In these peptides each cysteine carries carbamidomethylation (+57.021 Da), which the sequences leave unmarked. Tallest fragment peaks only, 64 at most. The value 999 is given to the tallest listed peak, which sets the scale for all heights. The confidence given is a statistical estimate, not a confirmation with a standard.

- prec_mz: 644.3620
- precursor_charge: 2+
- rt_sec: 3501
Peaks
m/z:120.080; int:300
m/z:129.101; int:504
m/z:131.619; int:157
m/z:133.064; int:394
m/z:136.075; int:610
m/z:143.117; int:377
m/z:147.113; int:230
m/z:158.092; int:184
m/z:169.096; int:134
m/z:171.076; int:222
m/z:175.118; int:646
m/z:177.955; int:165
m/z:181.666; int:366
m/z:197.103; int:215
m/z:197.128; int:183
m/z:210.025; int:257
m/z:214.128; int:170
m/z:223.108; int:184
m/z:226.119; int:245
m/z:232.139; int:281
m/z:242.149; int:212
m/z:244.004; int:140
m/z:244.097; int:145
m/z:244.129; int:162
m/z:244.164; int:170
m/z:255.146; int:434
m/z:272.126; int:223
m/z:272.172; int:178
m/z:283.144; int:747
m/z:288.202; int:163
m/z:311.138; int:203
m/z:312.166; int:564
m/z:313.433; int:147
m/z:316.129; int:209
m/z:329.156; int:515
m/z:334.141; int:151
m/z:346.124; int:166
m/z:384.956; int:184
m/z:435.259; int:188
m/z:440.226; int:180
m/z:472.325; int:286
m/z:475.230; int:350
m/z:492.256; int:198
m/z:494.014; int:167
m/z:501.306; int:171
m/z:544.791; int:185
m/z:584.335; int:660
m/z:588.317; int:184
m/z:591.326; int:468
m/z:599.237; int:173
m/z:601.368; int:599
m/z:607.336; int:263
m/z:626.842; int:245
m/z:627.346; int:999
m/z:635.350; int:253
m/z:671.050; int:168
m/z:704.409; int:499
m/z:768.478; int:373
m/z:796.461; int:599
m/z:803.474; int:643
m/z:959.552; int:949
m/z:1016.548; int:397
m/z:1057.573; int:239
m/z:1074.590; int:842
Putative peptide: GRDGVVIVYGPR (0.99)
Modified residues: none
Molecular formula: C57H94N18O16
Theoretical neutral mass: 1286.7095 Da
Precursor error: -0.1 ppm
Matched intensity: 44%
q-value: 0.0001
Species: Mycobacterium tuberculosis
Order not shown by the fragments: G1-R2, G4-V5, Y9-G10
What each peak is:
959.552  y9
1074.590  y10
175.118  y1
803.474  y7
136.075  immonium Y
796.461  b8
312.166  y3-NH3
329.156  b3
704.409  y6
591.326  y5
255.146  y2-NH3
1016.548  b10
475.230  y4-NH3
607.336  y11-NH3^2+
635.350  precursor-H2O^2+
1057.573  y10-NH3
197.103  b2-NH3
492.256  y4
158.092  y1-NH3
272.172  y2
214.128  b2

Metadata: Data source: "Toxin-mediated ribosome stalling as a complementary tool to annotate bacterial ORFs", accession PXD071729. Material from Mycobacterium tuberculosis H37Rv was analysed. For digestion, trypsin was used. Measured on Orbitrap Eclipse.